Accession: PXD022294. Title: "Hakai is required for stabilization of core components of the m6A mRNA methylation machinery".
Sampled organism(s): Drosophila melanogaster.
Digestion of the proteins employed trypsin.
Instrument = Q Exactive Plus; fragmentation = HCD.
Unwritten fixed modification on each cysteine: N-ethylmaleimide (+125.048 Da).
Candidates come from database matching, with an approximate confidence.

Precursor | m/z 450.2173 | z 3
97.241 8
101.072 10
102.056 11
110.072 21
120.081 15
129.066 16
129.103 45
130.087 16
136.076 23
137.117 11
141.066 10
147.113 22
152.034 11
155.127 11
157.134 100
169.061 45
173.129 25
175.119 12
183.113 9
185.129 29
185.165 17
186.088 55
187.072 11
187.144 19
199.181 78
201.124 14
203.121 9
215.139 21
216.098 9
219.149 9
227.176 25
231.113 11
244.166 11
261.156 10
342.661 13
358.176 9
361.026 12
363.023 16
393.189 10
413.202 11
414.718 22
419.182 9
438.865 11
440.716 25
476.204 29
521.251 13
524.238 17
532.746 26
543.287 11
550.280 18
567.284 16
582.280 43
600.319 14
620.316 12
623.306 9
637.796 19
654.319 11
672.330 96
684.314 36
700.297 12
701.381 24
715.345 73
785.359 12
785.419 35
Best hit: GQVLNHYM[+15.9949]ENK
Match probability: 99%
Lower-ranked matches: none
Formula: C57H89N17O19S | Calculated mass: 1347.6241 Da | Mass error: +4.4 ppm | Bond coverage: 7 of 10 | Species: Drosophila melanogaster | Measured neutral mass: 1347.630 Da
Peak assignments:
101.072 Imm-Q
102.056 Imm-E
110.072 Imm-H
129.103 y1-H2O
130.087 y1-NH3
136.076 Imm-Y
147.113 y1
169.061 b2-NH3
186.088 b2
261.156 y2
419.182 y6²⁺
476.204 y7²⁺
524.238 y8-NH3²⁺
532.746 y8²⁺
550.280 y9-CH4SO²⁺
582.280 y9²⁺
637.796 y10-NH3²⁺
700.297 y5